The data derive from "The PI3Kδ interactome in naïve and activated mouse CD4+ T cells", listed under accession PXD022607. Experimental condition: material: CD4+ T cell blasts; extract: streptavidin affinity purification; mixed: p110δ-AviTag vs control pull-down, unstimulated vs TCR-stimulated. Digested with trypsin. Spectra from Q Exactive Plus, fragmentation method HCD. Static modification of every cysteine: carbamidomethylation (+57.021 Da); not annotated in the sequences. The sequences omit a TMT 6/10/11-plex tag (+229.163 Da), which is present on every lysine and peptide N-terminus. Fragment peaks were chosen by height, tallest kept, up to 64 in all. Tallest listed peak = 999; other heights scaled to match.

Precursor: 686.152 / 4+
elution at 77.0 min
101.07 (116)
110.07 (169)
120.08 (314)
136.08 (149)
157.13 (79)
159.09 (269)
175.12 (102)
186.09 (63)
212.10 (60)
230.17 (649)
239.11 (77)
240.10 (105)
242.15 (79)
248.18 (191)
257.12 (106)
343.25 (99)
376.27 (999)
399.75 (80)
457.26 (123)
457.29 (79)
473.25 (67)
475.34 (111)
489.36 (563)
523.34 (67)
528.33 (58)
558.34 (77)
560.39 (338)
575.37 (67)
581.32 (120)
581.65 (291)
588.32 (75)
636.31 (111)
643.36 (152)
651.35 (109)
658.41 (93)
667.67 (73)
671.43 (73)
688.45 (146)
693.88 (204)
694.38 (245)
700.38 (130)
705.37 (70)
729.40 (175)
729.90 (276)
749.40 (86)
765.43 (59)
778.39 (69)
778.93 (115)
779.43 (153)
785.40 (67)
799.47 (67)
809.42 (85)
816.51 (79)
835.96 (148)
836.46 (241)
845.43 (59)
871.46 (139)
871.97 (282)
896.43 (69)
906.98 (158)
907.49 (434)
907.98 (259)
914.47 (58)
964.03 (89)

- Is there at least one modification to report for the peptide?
  No, none.

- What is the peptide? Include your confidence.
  {"GLGADGVDKDAVNAAIQQAIK": 0.90}

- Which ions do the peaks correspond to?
    376.27 y1
  489.36 y2
  560.39 y3
  688.45 y4
  816.51 y5
  457.29 b3
  528.33 b4
  643.36 b5
  700.38 b6
  914.47 b8
  693.88 b10(2+)
  729.40 b11(2+)
  778.93 b12(2+)
  835.96 b13(2+)
  671.43 y4-NH3
  242.15 LGA internal
  257.12 NAA internal
  588.32 DKD internal
  101.07 immonium Q
  230.17 whole tag
  694.38 b10(2+)+i
  729.90 b11(2+)+i
  836.46 b13(2+)+i

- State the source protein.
  Cytoplasmic 60S subunit biogenesis factor ZNF622 (Znf622, Q91VY9), residues 119 to 139 (not unique: other genes encoding it, 1).